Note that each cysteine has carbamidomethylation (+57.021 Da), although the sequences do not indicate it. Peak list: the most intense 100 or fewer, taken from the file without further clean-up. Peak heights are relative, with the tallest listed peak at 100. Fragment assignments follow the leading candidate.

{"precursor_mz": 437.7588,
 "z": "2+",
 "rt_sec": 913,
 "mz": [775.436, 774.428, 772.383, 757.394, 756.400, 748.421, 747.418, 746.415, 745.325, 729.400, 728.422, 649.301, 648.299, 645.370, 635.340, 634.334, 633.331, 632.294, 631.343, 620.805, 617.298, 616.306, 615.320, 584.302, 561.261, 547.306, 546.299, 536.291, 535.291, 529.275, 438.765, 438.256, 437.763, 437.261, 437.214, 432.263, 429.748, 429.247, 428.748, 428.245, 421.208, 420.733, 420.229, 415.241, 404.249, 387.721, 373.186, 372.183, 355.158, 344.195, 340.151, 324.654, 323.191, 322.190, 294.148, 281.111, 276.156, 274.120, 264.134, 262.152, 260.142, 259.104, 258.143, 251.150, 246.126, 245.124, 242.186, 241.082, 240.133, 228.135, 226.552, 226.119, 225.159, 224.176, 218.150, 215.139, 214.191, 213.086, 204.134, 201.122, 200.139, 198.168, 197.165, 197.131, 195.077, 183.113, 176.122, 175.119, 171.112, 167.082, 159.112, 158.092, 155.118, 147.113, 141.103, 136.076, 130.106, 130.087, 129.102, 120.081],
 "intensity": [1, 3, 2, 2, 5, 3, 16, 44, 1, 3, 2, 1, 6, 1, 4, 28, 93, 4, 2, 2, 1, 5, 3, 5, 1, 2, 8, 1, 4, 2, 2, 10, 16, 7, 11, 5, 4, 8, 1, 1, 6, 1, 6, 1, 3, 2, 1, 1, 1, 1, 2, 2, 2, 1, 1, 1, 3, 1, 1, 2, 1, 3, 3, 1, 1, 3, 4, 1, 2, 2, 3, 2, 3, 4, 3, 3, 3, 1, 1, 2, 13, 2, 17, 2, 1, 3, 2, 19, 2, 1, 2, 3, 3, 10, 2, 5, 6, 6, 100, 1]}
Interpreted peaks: 158.092 y_1-NH3 | 171.112 int. GL | 175.119 y_1 | 176.122 y_1 M+1 | 183.113 int. IS-H2O | 201.122 int. IS | 214.191 a_2 | 224.176 b_2-H2O | 225.159 b_2-NH3 | 240.133 int. GLS-H2O | 242.186 b_2 | 245.124 y_2-NH3 | 246.126 y_2-NH3 M+1 | 258.143 int. GLS | 259.104 int. SNG | 262.152 y_2 | 429.247 prec-NH3²⁺ | 429.748 prec-NH3²⁺ M+1 | 529.275 y_5-NH3 | 546.299 y_5 | 547.306 y_5 M+1 | 615.320 y_6-H2O | 616.306 y_6-NH3 | 633.331 y_6 | 634.334 y_6 M+1 | 635.340 y_6 M+2 | 746.415 y_7 | 747.418 y_7 M+1 | 748.421 y_7 M+2
Interpretation: KISNGLSR [99%]
Mods: none; Elemental formula: C36H67N13O12; Theoretical neutral mass: 873.5032 Da; Intensity explained: 46%; Bonds covered: 5 of 7; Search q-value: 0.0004; Organism: Fervidobacterium pennivorans; Cleavage: one end was not made by the enzyme; Residues whose order the peaks leave open: N4-L6

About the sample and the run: Organism of origin: Fervidobacterium pennivorans DSM 9078. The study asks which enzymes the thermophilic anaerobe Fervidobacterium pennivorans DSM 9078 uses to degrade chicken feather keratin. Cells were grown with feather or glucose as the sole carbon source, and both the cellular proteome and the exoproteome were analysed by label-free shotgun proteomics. Sample details: strain: DSM 9078; genome: CP003260. The digestion used trypsin. Tandem mass spectra were obtained on Orbitrap Exploris 480.